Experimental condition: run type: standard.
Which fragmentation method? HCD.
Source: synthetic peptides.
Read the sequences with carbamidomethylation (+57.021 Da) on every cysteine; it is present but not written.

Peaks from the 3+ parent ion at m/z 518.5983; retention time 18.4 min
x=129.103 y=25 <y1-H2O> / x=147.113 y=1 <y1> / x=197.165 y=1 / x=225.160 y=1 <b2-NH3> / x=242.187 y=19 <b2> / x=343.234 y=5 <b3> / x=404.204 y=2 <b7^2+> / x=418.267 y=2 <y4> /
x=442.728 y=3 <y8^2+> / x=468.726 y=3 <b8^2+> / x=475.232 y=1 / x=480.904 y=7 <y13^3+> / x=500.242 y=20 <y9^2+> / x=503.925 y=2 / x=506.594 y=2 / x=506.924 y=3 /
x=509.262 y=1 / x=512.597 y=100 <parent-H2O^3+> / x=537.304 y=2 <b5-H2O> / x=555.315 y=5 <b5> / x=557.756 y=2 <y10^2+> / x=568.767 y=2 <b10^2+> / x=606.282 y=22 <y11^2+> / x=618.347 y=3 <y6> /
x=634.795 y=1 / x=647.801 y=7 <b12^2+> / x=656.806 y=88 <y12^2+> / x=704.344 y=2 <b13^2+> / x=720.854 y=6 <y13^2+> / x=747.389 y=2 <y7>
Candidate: LKTPDDHEAETGIK
Match confidence: confident, 99%
PTMs: none
Molecular formula: C66H108N18O25
Monoisotopic mass: 1552.7733 Da
Precursor error: -0.1 ppm
Share of listed intensity explained: 96%
Backbone bonds with an ion: 11 of 13
Neutral mass: 1552.773 Da
Order taken from the database: A9-E10, T11-G12